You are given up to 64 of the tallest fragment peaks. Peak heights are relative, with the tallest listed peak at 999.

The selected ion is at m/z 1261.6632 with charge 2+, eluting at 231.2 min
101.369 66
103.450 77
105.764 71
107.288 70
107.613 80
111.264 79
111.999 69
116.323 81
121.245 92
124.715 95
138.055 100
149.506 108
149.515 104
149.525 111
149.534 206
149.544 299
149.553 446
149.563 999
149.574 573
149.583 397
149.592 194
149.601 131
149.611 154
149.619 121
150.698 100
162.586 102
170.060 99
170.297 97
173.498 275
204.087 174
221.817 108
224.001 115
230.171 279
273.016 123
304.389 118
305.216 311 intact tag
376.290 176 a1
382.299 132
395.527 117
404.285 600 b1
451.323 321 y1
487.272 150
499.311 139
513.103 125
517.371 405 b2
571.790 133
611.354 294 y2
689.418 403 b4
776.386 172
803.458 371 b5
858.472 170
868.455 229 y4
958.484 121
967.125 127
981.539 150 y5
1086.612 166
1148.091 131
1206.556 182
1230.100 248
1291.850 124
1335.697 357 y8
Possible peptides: {"[+304.2071]-VIGDNPWTPEQLEQC[+57.0215]K[+304.2071]": 0.99}
Formula: C99[13C]14H178N24[15N]4O34S | Theoretical neutral mass: 2521.3132 Da | Mass error: -0.5 ppm | Share of listed intensity explained: 30% | Bond coverage: 9 of 15 | Protein: Proteasome adapter and scaffold protein ECM29 (Ecpas, Q6PDI5) | Location: 224-239 | Observed mass: 2521.312 Da | Residues the ladder does not order: G3-D4, P6-T8, P9-Q11, E13-Q14

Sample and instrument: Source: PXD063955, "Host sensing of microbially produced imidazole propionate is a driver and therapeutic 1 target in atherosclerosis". The specimen is from Mus musculus. Digestion was done with trypsin. For these measurements the instrument was Orbitrap Fusion and fragmentation was done by HCD.